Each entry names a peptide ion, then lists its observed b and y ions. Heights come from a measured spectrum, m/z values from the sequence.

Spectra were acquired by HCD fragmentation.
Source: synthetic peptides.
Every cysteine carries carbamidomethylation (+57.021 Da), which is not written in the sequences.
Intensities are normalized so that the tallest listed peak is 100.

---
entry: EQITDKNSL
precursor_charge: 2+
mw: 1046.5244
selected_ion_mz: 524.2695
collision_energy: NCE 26
mzs: [132.102,219.134,258.108,333.177,339.177,371.193,395.719,458.722,459.748,461.272,472.240,576.299,587.267,677.346,790.430,829.405,916.437]
intensities: [14,16,44,2,2,8,10,4,2,12,1,29,1,100,61,3,4]
ion: ["y1","y2","b2","y3","y6^2","b3","y7^2","b8^2","y8^2","y4","b4","y5","b5","y6","y7","b7","b8"]

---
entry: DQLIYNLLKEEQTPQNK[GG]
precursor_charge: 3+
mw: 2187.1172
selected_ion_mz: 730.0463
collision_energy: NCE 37
mzs: [244.093,252.132,261.156,357.177,375.199,470.261,503.257,600.310,701.358,744.391,860.451,1215.596,1328.680]
intensities: [100,2,23,28,23,2,1,39,5,1,1,3,2]
ion: ["b2","y3^2","y1","b3","y2","b4","y3","y4","y5","b12^2","b7","y9","y10"]

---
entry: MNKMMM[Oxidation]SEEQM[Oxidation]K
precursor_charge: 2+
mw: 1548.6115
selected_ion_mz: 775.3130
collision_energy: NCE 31
mzs: [147.113,246.091,294.148,374.186,505.226,551.249,636.267,652.771,680.292,709.793,767.324,783.302,914.359,1045.400,1128.419,1176.440,1304.535]
intensities: [31,51,34,37,100,24,24,39,13,13,61,12,29,55,19,58,19]
ion: ["y1","b2","y2","b3","b4","y4","b5","y10^2","y5","y11^2","y6","b6","y7","y8","b9","y9","y10"]

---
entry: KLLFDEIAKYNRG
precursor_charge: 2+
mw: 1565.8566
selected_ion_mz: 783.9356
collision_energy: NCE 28
mzs: [242.186,346.183,355.270,502.339,509.247,533.270,606.804,617.366,637.342,663.346,708.379,719.888,746.408,821.463,859.492,930.529,950.505,1058.625,1065.532,1212.601,1325.685,1438.769]
intensities: [9,12,28,17,28,7,15,20,28,100,58,48,25,29,14,9,44,6,59,58,38,9]
ion: ["b2","y3","b3","b4","y4","y9^2","y10^2","b5","y5","y11^2","y6","y12^2","b6","y7","b7","b8","y8","b9","y9","y10","y11","y12"]

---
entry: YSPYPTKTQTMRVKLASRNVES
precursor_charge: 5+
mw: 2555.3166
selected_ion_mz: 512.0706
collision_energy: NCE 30
mzs: [106.050,251.103,348.155,551.814,616.676,650.358,682.709,691.337,695.385,737.063,745.909,762.374,809.938,860.462,875.458,924.510,975.033]
intensities: [15,21,2,3,4,8,100,3,1,16,3,3,3,9,2,4,4]
ion: ["y1","b2","b3","y10^2","y16^3","y17^3","y18^3","y6","y12^2","y19^3","y13^2","y7","y14^2","y15^2","y8","y16^2","y17^2"]